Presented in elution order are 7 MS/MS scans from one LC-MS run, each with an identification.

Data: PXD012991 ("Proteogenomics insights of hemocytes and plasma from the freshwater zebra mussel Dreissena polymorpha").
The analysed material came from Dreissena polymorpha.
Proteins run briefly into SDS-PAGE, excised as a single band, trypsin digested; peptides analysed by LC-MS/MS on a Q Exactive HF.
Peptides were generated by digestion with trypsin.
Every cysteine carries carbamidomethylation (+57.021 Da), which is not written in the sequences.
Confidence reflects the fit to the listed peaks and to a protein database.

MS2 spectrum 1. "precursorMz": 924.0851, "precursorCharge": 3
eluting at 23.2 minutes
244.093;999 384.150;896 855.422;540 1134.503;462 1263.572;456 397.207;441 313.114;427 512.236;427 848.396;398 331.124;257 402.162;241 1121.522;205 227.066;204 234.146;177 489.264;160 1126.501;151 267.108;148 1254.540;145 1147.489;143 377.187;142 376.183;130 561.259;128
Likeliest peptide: DQSAVGWEHHETAAQHESQKDYSK isolated at M+2, strong, 90%
Annotation:
227.066,b2-NH3+
234.146,y2+
244.093,b2+
267.108,internal-EH
313.114,b3-H2O+
331.124,b3+
376.183,y6-NH3++
384.150,b4-H2O+
397.207,y3+
402.162,b4+
512.236,y4+
561.259,y9++
855.422,y7+
1121.522,y9+
1134.503,y19++
1147.489,b10+

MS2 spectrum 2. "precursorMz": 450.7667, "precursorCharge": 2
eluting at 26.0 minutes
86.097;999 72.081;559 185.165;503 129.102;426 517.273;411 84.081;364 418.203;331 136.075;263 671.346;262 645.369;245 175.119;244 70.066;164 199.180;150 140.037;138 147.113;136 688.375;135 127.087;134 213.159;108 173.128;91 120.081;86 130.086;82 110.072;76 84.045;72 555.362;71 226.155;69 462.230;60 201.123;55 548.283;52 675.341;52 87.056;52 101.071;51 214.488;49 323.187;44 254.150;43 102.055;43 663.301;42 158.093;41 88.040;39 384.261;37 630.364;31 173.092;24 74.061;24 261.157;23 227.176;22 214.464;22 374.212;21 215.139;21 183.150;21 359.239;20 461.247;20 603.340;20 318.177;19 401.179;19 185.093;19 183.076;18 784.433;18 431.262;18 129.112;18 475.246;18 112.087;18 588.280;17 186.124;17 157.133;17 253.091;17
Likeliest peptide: VIK(+43.01)VGGER, strong, 90%
Annotation:
72.081,V immonium
84.045,E-H2O immonium
86.097,L/I immonium
102.055,E immonium
112.087,R-NH3 immonium
129.112,R immonium
158.093,y1-NH3+
175.119,y1+
185.165,a2+
213.159,b2+
384.261,b3+
401.179,y4-NH3+
418.203,y4+
517.273,y5+
671.346,y6-NH3+
688.375,y6+
784.433,y7-NH3+

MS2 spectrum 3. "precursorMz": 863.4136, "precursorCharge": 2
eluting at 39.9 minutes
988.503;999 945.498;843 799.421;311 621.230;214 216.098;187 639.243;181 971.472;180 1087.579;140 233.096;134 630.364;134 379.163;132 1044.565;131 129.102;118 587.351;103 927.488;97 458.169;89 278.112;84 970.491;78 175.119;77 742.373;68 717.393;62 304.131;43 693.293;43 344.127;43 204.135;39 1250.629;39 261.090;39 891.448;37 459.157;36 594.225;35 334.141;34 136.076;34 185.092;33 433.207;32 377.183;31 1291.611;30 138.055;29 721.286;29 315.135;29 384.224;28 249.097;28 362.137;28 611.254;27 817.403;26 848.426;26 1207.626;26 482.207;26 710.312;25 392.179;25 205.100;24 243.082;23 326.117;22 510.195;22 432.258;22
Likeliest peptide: EMTNYVPSSSPTGK(+43.01)GK, strong, 90%
Annotation:
129.102,y1-H2O+
136.076,Y immonium
185.092,internal-PS
204.135,y2+
216.098,internal-TN
233.096,a2+
243.082,b2-H2O+
261.090,b2+
278.112,internal-NY
334.141,a3+
344.127,b3-H2O+
362.137,b3+
377.183,internal-NYV
379.163,internal-TNY
432.258,y4+
458.169,b4-H2O+
459.157,b4-NH3+
621.230,b5-H2O+
630.364,y6+
639.243,b5+
717.393,y7+
721.286,b6-NH3+
891.448,y9+
970.491,y10-H2O+
971.472,y10-NH3+
988.503,y10+
1087.579,y11+
1250.629,y12+

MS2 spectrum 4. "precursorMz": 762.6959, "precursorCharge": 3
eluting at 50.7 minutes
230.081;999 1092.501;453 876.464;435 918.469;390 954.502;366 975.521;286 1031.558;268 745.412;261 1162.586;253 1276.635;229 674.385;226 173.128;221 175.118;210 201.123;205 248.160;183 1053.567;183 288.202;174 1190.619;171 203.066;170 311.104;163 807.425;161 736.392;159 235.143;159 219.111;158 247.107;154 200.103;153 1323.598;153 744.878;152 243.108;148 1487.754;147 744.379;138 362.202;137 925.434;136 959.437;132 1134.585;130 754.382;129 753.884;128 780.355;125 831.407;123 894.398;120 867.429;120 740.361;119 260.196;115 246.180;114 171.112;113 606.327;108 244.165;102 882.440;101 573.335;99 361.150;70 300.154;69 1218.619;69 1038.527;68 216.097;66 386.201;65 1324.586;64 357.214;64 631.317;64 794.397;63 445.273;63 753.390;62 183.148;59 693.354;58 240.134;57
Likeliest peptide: YM(+15.99)NGAASSPEAHVFAYGAAQVK isolated at M+1, strong, 95%
Annotation:
246.180,y2+
247.107,b2-CH4SO+
311.104,b2+
357.214,y3-NH3+
361.150,b3-CH4SO+
445.273,y4+
573.335,y6+
736.392,y7+
744.379,y14++
744.878,y14++ 13C
807.425,y8+
831.407,y16++
954.502,y9+
1053.567,y10+
1190.619,y11+
1487.754,y14+

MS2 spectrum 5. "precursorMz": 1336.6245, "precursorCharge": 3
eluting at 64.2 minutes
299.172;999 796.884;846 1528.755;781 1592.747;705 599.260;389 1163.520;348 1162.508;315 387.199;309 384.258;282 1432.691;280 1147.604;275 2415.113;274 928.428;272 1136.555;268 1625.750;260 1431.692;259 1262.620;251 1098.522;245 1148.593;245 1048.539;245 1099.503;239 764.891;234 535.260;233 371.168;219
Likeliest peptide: ALNIYSEKEVDQYQGAAQYENPPHVYALTDNM(+15.99)YR isolated at M+1, strong, 85% or anything else, very weak, 15%
Annotation:
299.172,b3+
535.260,y4-CH4SO+
599.260,y4+
796.884,y13++
928.428,y7+
1048.539,b9+
1098.522,y9-CH4SO+
1099.503,y18++
1147.604,b10+
1162.508,y9+
1163.520,y20++
1262.620,b11+
1528.755,y13-CH4SO+
1592.747,y13+
2415.113,b21+

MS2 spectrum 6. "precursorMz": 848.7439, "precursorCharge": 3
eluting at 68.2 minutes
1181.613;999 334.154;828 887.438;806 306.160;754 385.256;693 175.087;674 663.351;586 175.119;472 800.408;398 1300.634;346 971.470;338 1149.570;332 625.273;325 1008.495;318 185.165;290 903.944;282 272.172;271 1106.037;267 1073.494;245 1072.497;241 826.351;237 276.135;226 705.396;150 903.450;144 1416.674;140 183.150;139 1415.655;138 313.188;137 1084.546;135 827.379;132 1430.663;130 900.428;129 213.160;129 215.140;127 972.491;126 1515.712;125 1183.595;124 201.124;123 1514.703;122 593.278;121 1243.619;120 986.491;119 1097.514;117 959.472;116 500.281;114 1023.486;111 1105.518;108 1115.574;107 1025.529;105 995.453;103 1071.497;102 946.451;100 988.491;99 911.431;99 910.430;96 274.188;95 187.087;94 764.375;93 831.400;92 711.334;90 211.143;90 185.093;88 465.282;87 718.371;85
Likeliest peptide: FWFQEYKVDGEQVSHYDLPR isolated at M+1, very strong, 98%
Annotation:
175.119,y1+
183.150,internal-LP-CO
211.143,internal-LP
272.172,y2+
276.135,internal-FQ
306.160,a2+
334.154,b2+
385.256,y3+
500.281,y4+
663.351,y5+
800.408,y6+
887.438,y7+
903.450,y15++
903.944,y15++ 13C
959.472,y16-NH3++
986.491,y8+
1023.486,y17-NH3++
1105.518,y18++
1243.619,y10+
1300.634,y11+
1415.655,y12+
1514.703,y13+
1515.712,y13+ 13C

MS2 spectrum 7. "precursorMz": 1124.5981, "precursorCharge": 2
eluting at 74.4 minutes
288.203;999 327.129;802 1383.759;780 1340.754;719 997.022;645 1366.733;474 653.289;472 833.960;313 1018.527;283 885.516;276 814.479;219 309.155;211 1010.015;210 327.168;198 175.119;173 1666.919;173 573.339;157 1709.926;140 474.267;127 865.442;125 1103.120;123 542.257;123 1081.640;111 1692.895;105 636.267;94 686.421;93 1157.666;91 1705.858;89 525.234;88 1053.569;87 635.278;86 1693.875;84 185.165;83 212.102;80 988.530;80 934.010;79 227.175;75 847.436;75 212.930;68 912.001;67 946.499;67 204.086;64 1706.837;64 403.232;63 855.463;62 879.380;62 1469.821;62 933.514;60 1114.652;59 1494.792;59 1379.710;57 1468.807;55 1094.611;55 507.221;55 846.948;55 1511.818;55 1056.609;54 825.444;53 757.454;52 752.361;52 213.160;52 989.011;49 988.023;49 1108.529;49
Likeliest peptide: VLPGGDPTQPETK(+43.01)AGAIVADIR, strong, 90%
Annotation:
175.119,y1+
185.165,a2+
212.102,internal-PGG
213.160,b2+
288.203,y2+
309.155,internal-PTQ-H2O
327.129,internal-PGGD
327.168,internal-PTQ
403.232,y3+
474.267,y4+
525.234,internal-PGGDPT
573.339,y5+
686.421,y6+
757.454,y7+
814.479,y8+
846.948,y16-NH3++
847.436,b9-H2O+
855.463,y16++
865.442,b9+
885.516,y9+
1010.015,y20-NH3++
1018.527,y20++
1056.609,y10+
1157.666,y11+
1366.733,y13-NH3+
1383.759,y13+
1494.792,y14-NH3+
1511.818,y14+
1692.895,y16-NH3+
1709.926,y16+